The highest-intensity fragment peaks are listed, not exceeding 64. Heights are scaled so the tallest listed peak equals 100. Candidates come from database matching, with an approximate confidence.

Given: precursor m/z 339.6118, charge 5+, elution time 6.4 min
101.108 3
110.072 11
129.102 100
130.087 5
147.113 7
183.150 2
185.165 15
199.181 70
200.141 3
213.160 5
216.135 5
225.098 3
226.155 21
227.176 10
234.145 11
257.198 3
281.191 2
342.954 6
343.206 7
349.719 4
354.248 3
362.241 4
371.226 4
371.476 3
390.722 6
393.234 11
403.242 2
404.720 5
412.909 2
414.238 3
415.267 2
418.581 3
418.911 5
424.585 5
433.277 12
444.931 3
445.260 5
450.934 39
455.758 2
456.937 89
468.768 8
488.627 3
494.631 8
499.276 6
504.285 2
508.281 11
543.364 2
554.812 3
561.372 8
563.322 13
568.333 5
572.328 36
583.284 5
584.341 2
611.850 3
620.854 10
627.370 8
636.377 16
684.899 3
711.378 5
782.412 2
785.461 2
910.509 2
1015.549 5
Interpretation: VLLPKKTESHKAKSK
Confidence in the match: 99%
Mods: none; Monoisotopic mass: 1693.0250 Da; Share of listed intensity explained: 78%; Cleavages seen: 12 of 14; Protein: Histone H2A type 2-C (H2AC20, Q16777); Species: Homo sapiens; Residues the ladder does not order: V1-L2, T7-E8
Assigned peaks: 101.108 imm. K; 110.072 imm. H; 129.102 y1-H2O; 130.087 y1-NH3; 147.113 y1; 185.165 a2; 199.181 LL-CO internal; 200.141 KA internal; 213.160 b2; 216.135 y2-H2O; 225.098 SH internal; 226.155 PK internal; 227.176 LL internal; 234.145 y2; 257.198 KK internal; 281.191 y5^2; 349.719 y6^2; 354.248 PKK internal; 362.241 y3; 393.234 y7^2; 415.267 y4-H2O; 424.585 y11^3; 433.277 y4; 456.937 y12^3; 494.631 y13^3; 499.276 y9-H2O^2; 508.281 y9^2; 543.364 y5-H2O; 561.372 y5; 563.322 y10-H2O^2; 572.328 y10^2; 584.341 PKKTE internal; 627.370 y11-H2O^2; 636.377 y11^2; 684.899 y12^2; 785.461 y7; 1015.549 y9

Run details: Sample: Homo sapiens. The method of fragmentation was HCD.